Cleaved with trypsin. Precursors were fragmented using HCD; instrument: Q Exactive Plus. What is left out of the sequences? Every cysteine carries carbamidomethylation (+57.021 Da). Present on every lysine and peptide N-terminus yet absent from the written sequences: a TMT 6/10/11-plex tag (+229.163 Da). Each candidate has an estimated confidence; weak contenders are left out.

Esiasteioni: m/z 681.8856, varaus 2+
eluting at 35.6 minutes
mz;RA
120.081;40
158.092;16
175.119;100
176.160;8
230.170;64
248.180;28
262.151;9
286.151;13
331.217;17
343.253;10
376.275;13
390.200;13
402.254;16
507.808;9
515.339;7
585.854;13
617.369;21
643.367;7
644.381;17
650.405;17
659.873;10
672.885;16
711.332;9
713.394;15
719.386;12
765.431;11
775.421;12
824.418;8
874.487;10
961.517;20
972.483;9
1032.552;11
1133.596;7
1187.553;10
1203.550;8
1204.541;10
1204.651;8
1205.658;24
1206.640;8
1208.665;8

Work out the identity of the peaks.
175.12: y1 +R, 719.39: y7, 1032.55: y10 +ALE, 331.22: b1 +T, 402.25: b2 +A, 515.34: b3 +L, 644.38: b4 +E, 775.42: b5 +M, 874.49: b6 +V, 961.52: b7 +S, 158.09: y1-NH3, 286.15: y3-NH3, 230.17: whole tag

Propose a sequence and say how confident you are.
TALEMVSVGAR
Assignment confidence: very high, 99%
Also possible: none
Another precursor seems to contribute: CYASLFTDR, 2+, precursor 681.34. Ions: 711.33: b4, 824.42: b5, 972.48: y8, 1187.55: b8